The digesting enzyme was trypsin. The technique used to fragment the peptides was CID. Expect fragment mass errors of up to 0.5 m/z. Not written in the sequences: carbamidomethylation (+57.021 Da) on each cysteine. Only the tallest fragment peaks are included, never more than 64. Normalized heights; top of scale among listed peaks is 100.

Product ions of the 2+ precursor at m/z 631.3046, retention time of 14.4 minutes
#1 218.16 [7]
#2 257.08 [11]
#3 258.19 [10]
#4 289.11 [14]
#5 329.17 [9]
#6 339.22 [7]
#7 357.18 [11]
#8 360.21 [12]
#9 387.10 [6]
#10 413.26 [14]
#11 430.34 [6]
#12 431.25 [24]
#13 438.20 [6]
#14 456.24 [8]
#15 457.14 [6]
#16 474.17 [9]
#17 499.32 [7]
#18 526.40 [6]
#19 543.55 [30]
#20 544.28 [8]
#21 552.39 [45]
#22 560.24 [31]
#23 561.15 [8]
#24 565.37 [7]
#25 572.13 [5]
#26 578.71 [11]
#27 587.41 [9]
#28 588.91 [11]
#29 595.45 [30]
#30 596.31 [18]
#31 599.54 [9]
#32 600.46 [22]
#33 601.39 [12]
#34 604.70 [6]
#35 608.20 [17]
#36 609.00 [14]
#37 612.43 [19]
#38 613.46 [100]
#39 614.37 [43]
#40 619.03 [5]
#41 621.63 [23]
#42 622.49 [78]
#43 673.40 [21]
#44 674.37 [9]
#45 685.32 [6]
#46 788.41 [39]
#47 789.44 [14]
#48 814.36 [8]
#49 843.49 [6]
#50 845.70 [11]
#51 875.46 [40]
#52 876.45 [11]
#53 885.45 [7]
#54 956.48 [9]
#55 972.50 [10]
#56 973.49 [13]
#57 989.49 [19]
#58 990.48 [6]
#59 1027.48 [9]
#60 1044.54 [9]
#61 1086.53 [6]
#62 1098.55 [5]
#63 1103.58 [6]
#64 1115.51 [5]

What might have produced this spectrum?
ASNNSDLEAAAAK - 0.99

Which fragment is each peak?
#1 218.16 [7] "y2"
#2 257.08 [11] "unknown"
#3 258.19 [10] "unknown"
#4 289.11 [14] "y3"
#5 329.17 [9] "unknown"
#6 339.22 [7] "unknown"
#7 357.18 [11] "unknown"
#8 360.21 [12] "y4"
#9 387.10 [6] "b4"
#10 413.26 [14] "y5-18"
#11 430.34 [6] "unknown"
#12 431.25 [24] "y5"
#13 438.20 [6] "y9^2+"
#14 456.24 [8] "b5-18"
#15 457.14 [6] "unknown"
#16 474.17 [9] "b5"
#17 499.32 [7] "unknown"
#18 526.40 [6] "unknown"
#19 543.55 [30] "unknown"
#20 544.28 [8] "unknown"
#21 552.39 [45] "y11^2+"
#22 560.24 [31] "y6"
#23 561.15 [8] "y6 iso1"
#24 565.37 [7] "unknown"
#25 572.13 [5] "b6-17"
#26 578.71 [11] "unknown"
#27 587.41 [9] "unknown"
#28 588.91 [11] "unknown"
#29 595.45 [30] "unknown"
#30 596.31 [18] "unknown"
#31 599.54 [9] "unknown"
#32 600.46 [22] "unknown"
#33 601.39 [12] "unknown"
#34 604.70 [6] "unknown"
#35 608.20 [17] "unknown"
#36 609.00 [14] "unknown"
#37 612.43 [19] "unknown"
#38 613.46 [100] "unknown"
#39 614.37 [43] "unknown"
#40 619.03 [5] "unknown"
#41 621.63 [23] "unknown"
#42 622.49 [78] "precursor-18^2+"
#43 673.40 [21] "y7"
#44 674.37 [9] "y7 iso1"
#45 685.32 [6] "b7-17"
#46 788.41 [39] "y8"
#47 789.44 [14] "y8 iso1"
#48 814.36 [8] "b8-17"
#49 843.49 [6] "unknown"
#50 845.70 [11] "unknown"
#51 875.46 [40] "y9"
#52 876.45 [11] "y9 iso1"
#53 885.45 [7] "b9-17"
#54 956.48 [9] "b10-17"
#55 972.50 [10] "y10-17"
#56 973.49 [13] "b10"
#57 989.49 [19] "y10"
#58 990.48 [6] "y10 iso1"
#59 1027.48 [9] "b11-17"
#60 1044.54 [9] "b11"
#61 1086.53 [6] "y11-17"
#62 1098.55 [5] "b12-17"
#63 1103.58 [6] "y11"
#64 1115.51 [5] "b12"

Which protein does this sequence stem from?
Sporulation delaying protein C (sdpC, O34344), residues 184 to 196.

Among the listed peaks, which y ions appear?
y2, y3, y4, y5, y6, y7, y8, y9, y10 and y11.

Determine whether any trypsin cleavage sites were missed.
None present.